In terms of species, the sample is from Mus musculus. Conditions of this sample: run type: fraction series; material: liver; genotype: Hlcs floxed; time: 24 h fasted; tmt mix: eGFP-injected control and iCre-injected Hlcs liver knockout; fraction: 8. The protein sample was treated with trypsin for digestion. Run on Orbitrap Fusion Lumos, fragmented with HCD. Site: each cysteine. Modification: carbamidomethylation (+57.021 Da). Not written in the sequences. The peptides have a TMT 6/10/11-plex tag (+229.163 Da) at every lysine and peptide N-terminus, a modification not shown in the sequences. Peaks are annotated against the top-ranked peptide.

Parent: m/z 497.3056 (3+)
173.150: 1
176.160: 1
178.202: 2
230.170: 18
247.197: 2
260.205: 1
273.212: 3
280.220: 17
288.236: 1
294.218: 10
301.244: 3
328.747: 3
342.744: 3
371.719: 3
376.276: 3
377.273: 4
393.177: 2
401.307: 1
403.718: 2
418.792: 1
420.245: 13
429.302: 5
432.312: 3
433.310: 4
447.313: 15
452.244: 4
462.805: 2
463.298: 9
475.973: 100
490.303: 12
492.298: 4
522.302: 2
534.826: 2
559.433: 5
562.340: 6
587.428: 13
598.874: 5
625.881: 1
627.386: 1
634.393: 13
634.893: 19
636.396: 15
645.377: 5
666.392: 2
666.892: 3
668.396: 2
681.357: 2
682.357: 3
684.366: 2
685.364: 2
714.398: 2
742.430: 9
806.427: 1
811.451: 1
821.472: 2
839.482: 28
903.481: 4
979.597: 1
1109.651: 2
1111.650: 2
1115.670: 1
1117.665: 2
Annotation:
y1 +K: 376.276
y2 +A: 447.313
y3 +D: 562.340
y5 +PM[+15.9949]: 806.427
y5++: 403.718
y6 +P: 903.481
y6++: 452.244
b1 +K: 587.428
b1++: 294.218
b2++ +P: 342.744
b5++ +PM[+15.9949]D: 522.302
y2-H2O: 429.302
y4-CH4SO: 645.377
y5-CH4SO: 742.430
y5-CH4SO++: 371.719
y6-CH4SO: 839.482
y6-CH4SO++: 420.245
b5-CH4SO: 979.597
a1: 559.433
parent-CH4SO+++: 475.973
cleaved tag: 230.170
Match: KPPM[+15.9949]DAK
Posterior probability: 0.99
Mods: oxidation on M4
Chemical formula: C58[13C]12H119N12[15N]3O17S
Calculated monoisotopic mass: 1488.8943 Da
Mass error: +0.5 ppm
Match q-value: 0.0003
Neutral mass: 1488.895 Da
Order not fixed by the main ion series: P3-M4